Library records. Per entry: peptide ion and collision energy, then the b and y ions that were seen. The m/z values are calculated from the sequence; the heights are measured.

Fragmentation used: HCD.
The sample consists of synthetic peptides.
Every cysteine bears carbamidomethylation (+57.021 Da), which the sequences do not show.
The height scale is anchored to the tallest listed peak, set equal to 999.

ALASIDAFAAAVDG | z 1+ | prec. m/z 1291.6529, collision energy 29
[185.128,116] = b2
[191.066,23] = y2
[256.166,209] = b3
[343.198,267] = b4
[432.209,337] = y5
[456.282,128] = b5
[503.246,128] = y6
[571.309,581] = b6
[642.346,709] = b7
[650.314,105] = y7
[721.352,23] = y8
[789.414,697] = b8
[860.451,987] = b9
[931.488,999] = b10
[1002.525,534] = b11
[1101.594,93] = b12

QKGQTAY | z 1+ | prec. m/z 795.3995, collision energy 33
[182.081,320] = y1
[253.118,120] = y2
[257.161,240] = b2
[314.182,999] = b3
[354.166,260] = y3
[442.241,500] = b4
[482.225,140] = y4
[539.246,180] = y5
[543.289,300] = b5
[614.326,519] = b6
[667.341,559] = y6

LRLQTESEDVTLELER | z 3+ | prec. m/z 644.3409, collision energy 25
[175.119,60] = y1
[270.192,30] = b2
[304.162,90] = y2
[330.190,30] = y5 2+
[380.714,130] = y6 2+
[417.246,180] = y3
[430.248,40] = y7 2+
[479.254,60] = b8 2+
[511.335,90] = b4
[536.767,330] = b9 2+
[546.288,579] = y4
[586.301,150] = b10 2+
[612.383,70] = b5
[636.825,280] = b11 2+
[659.372,579] = y5
[693.367,30] = b12 2+
[741.425,200] = b6
[757.888,20] = b13 2+
[760.420,999] = y6
[828.457,100] = b7
[859.488,110] = y7
[957.500,100] = b8
[974.515,190] = y8
[1072.527,400] = b9
[1103.558,20] = y9
[1171.595,120] = b10
[1190.590,20] = y10
[1272.643,50] = b11

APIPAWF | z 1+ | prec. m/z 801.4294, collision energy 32
[169.097,689] = b2
[282.181,190] = b3
[352.166,839] = y2
[379.234,110] = b4
[423.203,40] = y3
[450.271,110] = b5
[520.255,999] = y4
[633.340,60] = y5
[636.350,40] = b6

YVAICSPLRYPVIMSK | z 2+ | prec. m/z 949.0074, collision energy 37
[147.113,260] = y1
[234.145,519] = y2
[263.139,999] = b2
[334.176,609] = b3
[365.185,210] = y3
[478.269,90] = y4
[674.391,90] = y6
[1060.561,180] = b9
[1203.692,300] = y10
[1223.624,60] = b10
[1290.724,230] = y11
[1419.745,110] = b12
[1450.755,420] = y12
[1532.829,110] = b13
[1563.839,110] = y13
[1634.876,210] = y14

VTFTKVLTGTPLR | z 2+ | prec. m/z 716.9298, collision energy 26
[175.119,130] = y1
[201.123,160] = b2
[348.192,30] = b3
[385.256,180] = y3
[449.239,210] = b4
[486.303,80] = y4
[492.814,140] = y9 2+
[543.325,559] = y5
[577.334,210] = b5
[616.872,579] = y11 2+
[644.373,599] = y6
[667.396,310] = y12 2+
[676.403,490] = b6
[757.457,979] = y7
[789.487,230] = b7
[856.525,999] = y8
[890.535,150] = b8
[984.620,310] = y9
[1048.604,30] = b10
[1085.668,200] = y10
[1232.736,90] = y11

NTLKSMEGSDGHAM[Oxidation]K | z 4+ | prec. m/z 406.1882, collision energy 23
[147.113,100] = y1
[216.098,185] = b2
[251.626,29] = y4 2+
[273.454,14] = y8 3+
[280.136,271] = y5 2+
[294.148,43] = y2
[316.468,14] = y9 3+
[337.650,71] = y6 2+
[360.148,29] = y10 3+
[365.185,71] = y3
[381.166,128] = y7 2+
[409.677,999] = y8 2+
[431.857,342] = y12 3+
[469.552,814] = y13 3+
[474.198,357] = y9 2+
[492.547,57] = b14 3+
[502.244,14] = y4
[503.234,557] = y14 3+
[539.718,86] = y10 2+
[544.309,342] = b5
[559.266,57] = y5
[583.234,400] = y11 2+
[647.282,100] = y12 2+
[674.293,29] = y6
[761.325,14] = y7
[818.346,29] = y8
[947.389,14] = y9

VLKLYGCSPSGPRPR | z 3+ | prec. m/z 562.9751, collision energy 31
[175.119,20] = y1
[213.160,60] = b2
[272.172,20] = y2
[341.255,30] = b3
[383.720,20] = y7 2+
[427.236,20] = y8 2+
[454.339,120] = b4
[507.251,40] = y9 2+
[535.762,350] = y10 2+
[617.293,999] = y11 2+
[673.835,939] = y12 2+
[737.883,480] = y13 2+
[766.432,10] = y7
[794.425,50] = y14 2+

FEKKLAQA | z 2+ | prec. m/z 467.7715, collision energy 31
[218.114,310] = y2
[277.118,390] = b2
[329.716,110] = y6 2+
[394.237,140] = y7 2+
[423.248,120] = b7 2+
[530.330,300] = y5
[533.308,120] = b4
[646.392,240] = b5
[658.425,999] = y6
[717.429,250] = b6
[787.467,320] = y7

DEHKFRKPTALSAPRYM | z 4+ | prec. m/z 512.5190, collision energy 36
[150.058,70] = y1
[245.077,40] = b2
[283.641,380] = y4 2+
[313.122,20] = y2
[319.160,30] = y5 2+
[382.136,140] = b3
[404.216,70] = b10 3+
[412.225,50] = y11 3+
[441.910,90] = b11 3+
[469.223,70] = y3
[470.921,40] = b12 3+
[471.251,60] = b7 2+
[494.600,20] = b13 3+
[510.231,40] = b4
[566.276,999] = y4
[570.301,40] = b9 2+
[578.985,20] = b15 3+
[601.666,10] = y15 3+
[605.820,160] = b10 2+
[617.834,20] = y11 2+
[633.339,10] = b16 3+
[637.313,160] = y5
[662.362,60] = b11 2+
[705.878,80] = b12 2+
[724.345,370] = y6
[741.397,20] = b13 2+
[837.429,20] = y7

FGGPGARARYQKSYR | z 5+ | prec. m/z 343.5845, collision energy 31
[175.119,130] = y1
[205.097,20] = b2
[338.182,70] = y2
[425.214,130] = y3
[433.574,50] = y10 3+
[452.581,999] = y11 3+
[484.932,869] = y12 3+
[503.939,140] = y13 3+
[536.288,50] = y8 2+
[553.309,40] = y4
[681.368,10] = y5
[844.431,10] = y6